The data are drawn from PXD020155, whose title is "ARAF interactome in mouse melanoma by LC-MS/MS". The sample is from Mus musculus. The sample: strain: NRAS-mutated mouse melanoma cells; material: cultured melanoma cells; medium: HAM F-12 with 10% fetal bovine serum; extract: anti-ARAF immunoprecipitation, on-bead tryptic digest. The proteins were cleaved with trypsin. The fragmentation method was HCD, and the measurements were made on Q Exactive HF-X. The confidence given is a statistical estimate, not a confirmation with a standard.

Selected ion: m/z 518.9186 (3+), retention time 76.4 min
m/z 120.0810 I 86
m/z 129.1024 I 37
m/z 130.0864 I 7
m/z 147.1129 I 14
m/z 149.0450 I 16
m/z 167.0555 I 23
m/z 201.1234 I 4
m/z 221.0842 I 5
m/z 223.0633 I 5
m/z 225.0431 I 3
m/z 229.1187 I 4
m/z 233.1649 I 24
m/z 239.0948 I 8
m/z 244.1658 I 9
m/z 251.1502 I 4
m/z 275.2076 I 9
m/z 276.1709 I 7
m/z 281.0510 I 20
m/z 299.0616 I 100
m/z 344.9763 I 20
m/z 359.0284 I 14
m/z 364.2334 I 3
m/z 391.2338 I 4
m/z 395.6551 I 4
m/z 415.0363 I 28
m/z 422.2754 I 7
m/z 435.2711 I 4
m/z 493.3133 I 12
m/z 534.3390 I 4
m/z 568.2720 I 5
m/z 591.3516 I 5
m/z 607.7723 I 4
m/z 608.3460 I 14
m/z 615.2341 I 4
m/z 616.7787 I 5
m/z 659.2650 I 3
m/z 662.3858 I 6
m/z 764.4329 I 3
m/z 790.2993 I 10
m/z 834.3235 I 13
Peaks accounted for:
- y1 +K, 147.1129
- y2 +K, 275.2076
- y3 +F, 422.2754
- y4 +A, 493.3133
- y5 +D, 608.3460
- b7, 834.3235
- y1-H2O, 129.1024
- y1-NH3, 130.0864
- a2, 233.1649
- immonium F, 120.0810
Ranked matches:
1. FLDTAFDLDAFKK with an aluminium ion in place of three protons (+23.958 Da); the site is not settled (prob. 0.90)
Protein's organism: Mus musculus | Precursor neutral mass: 1553.734 Da